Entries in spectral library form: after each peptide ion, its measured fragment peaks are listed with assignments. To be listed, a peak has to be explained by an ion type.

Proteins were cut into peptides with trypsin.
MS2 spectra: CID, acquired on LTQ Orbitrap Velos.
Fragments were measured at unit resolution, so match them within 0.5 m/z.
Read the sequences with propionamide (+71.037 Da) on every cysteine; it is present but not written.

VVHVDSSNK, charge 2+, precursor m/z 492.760
336.19 10 b3
393.78 100 y7 2+
435.23 10 y4
436.27 2 y4 M+1
443.20 5 y8 2+
483.53 10 precursor-H2O 2+
550.27 15 y5 or b5
649.34 17 y6
650.40 4 y6 M+1
786.43 14 y7
787.47 4 y7 M+1
Confidence: 99%

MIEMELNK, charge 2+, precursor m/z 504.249
217.08 27 a2
245.09 16 b2
261.15 2 y2
374.20 10 b3 or y3
485.26 4 y4-H2O
495.33 21 precursor-H2O 2+
634.32 23 y5 or b5
745.41 3 y6-H2O
746.53 2 y6-H2O M+1
747.42 4 b6
763.42 100 y6
764.39 17 y6 M+1
876.48 11 y7
877.54 3 y7 M+1
Confidence: 99%